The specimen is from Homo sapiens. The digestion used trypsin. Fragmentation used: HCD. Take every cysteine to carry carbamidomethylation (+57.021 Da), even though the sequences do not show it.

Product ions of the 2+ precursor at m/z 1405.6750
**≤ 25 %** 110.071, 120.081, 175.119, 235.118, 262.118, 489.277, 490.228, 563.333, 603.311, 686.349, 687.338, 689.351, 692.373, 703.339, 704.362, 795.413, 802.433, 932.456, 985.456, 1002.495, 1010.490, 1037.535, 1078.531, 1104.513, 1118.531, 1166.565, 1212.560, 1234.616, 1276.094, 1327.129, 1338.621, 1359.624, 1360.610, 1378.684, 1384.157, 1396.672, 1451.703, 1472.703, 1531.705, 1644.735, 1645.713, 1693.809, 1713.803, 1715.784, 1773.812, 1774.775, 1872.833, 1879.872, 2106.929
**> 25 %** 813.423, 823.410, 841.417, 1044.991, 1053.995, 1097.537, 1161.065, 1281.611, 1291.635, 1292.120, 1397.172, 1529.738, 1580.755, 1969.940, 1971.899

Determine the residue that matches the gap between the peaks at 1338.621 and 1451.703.
Here the gap is 113.082, a match for leucine or isoleucine (L/I) with its residue mass of 113.084.

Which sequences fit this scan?
1) FNLDLTHPVEDGIFDSGNFEQFLR (99%)

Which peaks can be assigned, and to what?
[(110.071, "H immonium"), (120.081, "F immonium"), (175.119, "y1"), (235.118, "HP internal"), (262.118, "b2"), (490.228, "b4"), (563.333, "y4"), (603.311, "b5"), (686.349, "b6-H2O"), (687.338, "b6-NH3"), (692.373, "y5"), (704.362, "b6"), (813.423, "a7"), (823.410, "b7-H2O"), (841.417, "b7"), (985.456, "y17(2+)"), (1010.490, "y8"), (1037.535, "b9"), (1044.991, "y18-H2O(2+)"), (1053.995, "y18(2+)"), (1097.537, "y9"), (1104.513, "y19(2+)"), (1161.065, "y20(2+)"), (1166.565, "b10"), (1212.560, "y10"), (1281.611, "b11"), (1338.621, "b12"), (1359.624, "y11"), (1396.672, "prec-H2O(2+)"), (1397.172, "prec-NH3(2+)"), (1451.703, "b13"), (1472.703, "y12"), (1529.738, "y13"), (1580.755, "b14-H2O"), (1644.735, "y14"), (1713.803, "b15"), (1773.812, "y15"), (1969.940, "y17"), (1971.899, "b18")]

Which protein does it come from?
Ribosomal protein eL22-like (RPL22L1, Q6P5R6), residues 16 to 39.

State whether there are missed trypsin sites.
Missed cleavages: none.

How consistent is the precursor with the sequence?
Theoretical m/z = 1405.6747, thus error = +0.2 ppm.